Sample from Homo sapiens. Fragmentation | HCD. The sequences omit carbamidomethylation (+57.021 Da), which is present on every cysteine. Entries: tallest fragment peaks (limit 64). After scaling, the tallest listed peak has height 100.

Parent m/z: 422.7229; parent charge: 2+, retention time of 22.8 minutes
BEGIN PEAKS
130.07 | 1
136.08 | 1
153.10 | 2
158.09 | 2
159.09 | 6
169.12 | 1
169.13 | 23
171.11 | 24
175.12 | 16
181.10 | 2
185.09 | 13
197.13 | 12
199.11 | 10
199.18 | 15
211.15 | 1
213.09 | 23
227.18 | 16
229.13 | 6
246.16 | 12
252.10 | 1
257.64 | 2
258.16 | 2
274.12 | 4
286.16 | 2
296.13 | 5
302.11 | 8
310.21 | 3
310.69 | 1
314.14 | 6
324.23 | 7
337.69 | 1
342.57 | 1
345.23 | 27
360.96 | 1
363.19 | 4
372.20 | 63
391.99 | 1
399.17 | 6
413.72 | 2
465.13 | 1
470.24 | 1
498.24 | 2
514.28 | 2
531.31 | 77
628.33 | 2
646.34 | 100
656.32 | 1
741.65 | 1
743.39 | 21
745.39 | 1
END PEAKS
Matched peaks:
- y(1) +R, 175.12
- y(2) +A, 246.16
- y(3) +V, 345.23
- y(4) +W, 531.31
- y(5) +D, 646.34
- y(6) +P, 743.39
- y(6)^2, 372.20
- b(2) +TP, 199.11
- b(3) +D, 314.14
- y(1)-NH3, 158.09
- y(2)-NH3, 229.13
- y(4)-NH3, 514.28
- y(4)-NH3^2, 257.64
- y(5)-H2O, 628.33
- y(6)-H2O^2, 363.19
- b(2)-H2O, 181.10
- b(3)-H2O, 296.13
- a(2), 171.11
- prec-H2O^2, 413.72
- internal PD-CO, 185.09
- internal PD, 213.09
- internal WV-CO, 258.16
- internal DW-CO, 274.12
- internal WV, 286.16
- internal DW, 302.11
- internal PDW, 399.17
- internal PDWV, 498.24
- Imm-W, 159.09
Peptide call: TPDWVAR, 99%
Elemental formula: C38H57N11O11
Theoretical neutral mass: 843.4239 Da
Explained intensity: 82%
Organism: Homo sapiens
Order taken from the database: none